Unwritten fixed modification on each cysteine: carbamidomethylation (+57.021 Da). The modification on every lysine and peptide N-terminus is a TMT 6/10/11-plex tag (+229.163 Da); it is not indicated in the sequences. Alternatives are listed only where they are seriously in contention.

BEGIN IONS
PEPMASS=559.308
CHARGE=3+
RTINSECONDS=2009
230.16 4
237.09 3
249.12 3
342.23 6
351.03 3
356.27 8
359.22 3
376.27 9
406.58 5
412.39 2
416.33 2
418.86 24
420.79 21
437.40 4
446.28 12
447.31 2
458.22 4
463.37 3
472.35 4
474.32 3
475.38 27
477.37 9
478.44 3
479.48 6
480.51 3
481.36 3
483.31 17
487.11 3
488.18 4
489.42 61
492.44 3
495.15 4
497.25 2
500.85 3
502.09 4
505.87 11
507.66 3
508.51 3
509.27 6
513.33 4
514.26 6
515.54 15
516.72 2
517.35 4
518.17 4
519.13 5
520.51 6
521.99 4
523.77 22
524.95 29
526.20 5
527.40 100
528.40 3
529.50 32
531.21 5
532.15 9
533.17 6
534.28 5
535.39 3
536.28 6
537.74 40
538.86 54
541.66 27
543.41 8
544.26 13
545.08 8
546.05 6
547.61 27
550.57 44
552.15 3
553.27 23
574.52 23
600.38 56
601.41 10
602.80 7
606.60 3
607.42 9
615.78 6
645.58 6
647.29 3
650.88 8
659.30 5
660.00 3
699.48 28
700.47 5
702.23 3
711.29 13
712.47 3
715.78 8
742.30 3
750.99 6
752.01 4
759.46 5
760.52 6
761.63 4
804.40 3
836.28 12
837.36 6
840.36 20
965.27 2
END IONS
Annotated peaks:
359.22 → y3
472.35 → y4
529.50 → y5
600.38 → y6
699.48 → y7
418.86 → y8^2+
483.31 → y9^2+
446.28 → b2
711.29 → b4
356.27 → b4^2+
840.36 → b5
420.79 → b5^2+
489.42 → b6^2+
538.86 → b7^2+
574.52 → b8^2+
715.78 → b11^2+
553.27 → precursor-H2O^3+
447.31 → b2 isotope
601.41 → y6 isotope
700.47 → y7 isotope
712.47 → b4 isotope
First choice: SEQHEHVAGLLAR
Chance of being right: 99%
Other contenders: n/a
Modified residues: only the fixed ones | Formula: C69[13C]4H119N22[15N]O22 | Intensity explained: 39% | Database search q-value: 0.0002 | Protein: Death-associated protein kinase 1 (DAPK1, P53355) | Location: 652-664 | Organism: Homo sapiens | Neutral mass: 1674.902 Da

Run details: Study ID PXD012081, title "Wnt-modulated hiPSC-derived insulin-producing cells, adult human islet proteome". Material from Homo sapiens was analysed. The study tests whether modulating Wnt signalling (WNT3A, WNT4, WNT5A, WNT5B, WNT5A plus WNT5B, or the tankyrase inhibitor G007-LK) helps hiPSC-derived stage 7 insulin-producing cells mature toward adult human islets. Cells from three hiPSC lines at stages S6, S7 day 7, S7 day 14 and Wnt-modulated S7 cells, together with pooled adult human islets, were compared by TMT 11-plex global proteomics. Each LC-MS run is one basic-pH fraction of a multiplexed pool, so each run holds all conditions. Sample details: run type: fraction series; material: hiPSC-derived pancreatic endocrine cells and adult pancreatic islets (mixed in TMT pool); extract: basic pH reversed-phase peptide fraction. The protease here was trypsin. Instrument used: Orbitrap Fusion. Fragmentation used: CID. Fragment m/z values are accurate only to about 0.5.